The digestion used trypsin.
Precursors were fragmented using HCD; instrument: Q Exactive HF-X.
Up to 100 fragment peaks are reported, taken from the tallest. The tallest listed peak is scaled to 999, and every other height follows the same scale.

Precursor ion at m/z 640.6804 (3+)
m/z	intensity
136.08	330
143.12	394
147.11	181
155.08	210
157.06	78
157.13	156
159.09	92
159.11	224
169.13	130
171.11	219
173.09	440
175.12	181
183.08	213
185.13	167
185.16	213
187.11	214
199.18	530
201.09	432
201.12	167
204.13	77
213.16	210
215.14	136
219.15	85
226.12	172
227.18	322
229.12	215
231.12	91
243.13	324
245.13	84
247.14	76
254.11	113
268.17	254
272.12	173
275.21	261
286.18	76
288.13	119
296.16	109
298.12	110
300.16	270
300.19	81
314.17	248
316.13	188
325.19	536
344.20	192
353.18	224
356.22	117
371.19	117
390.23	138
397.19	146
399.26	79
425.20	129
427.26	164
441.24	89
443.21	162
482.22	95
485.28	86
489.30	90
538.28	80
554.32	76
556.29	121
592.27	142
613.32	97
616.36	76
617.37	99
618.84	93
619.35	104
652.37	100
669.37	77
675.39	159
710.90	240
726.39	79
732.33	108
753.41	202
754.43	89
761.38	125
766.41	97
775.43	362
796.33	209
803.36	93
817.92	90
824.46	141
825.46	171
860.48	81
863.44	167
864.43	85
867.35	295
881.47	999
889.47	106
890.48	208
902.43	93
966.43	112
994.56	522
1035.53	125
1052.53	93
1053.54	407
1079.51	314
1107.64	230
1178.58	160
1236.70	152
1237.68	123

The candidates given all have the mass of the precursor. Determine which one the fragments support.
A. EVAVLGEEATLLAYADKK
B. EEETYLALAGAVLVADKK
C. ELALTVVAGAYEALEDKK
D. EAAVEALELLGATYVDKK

Final answer: D, EAAVEALELLGATYVDKK. Counting the matched b and y ions gives 5 for A, 3 for B, 6 for C and 20 for D.

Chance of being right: 99%
Matched peaks: 147.11 (y1) | 275.21 (y2) | 390.23 (y3) | 489.30 (y4) | 652.37 (y5) | 753.41 (y6) | 824.46 (y7) | 881.47 (y8) | 441.24 (y8(2+)) | 994.56 (y9) | 1107.64 (y10) | 554.32 (y10(2+)) | 618.84 (y11(2+)) | 675.39 (y12(2+)) | 710.90 (y13(2+)) | 775.43 (y14(2+)) | 860.48 (y16(2+)) | 201.09 (b2) | 272.12 (b3) | 371.19 (b4) | 187.11 (y3-17(2+)) | 766.41 (y14-18(2+)) | 183.08 (b2-18) | 254.11 (b3-18) | 353.18 (b4-18) | 482.22 (b5-18) | 173.09 (a2) | 296.16 (int. EAL-18) | 300.16 (int. AVE) | 314.17 (int. EAL) | 356.22 (int. LEL) | 427.26 (int. ALEL) | 443.21 (int. EALE) | 136.08 (imm(Y)) | 619.35 (y11(2+) 13C)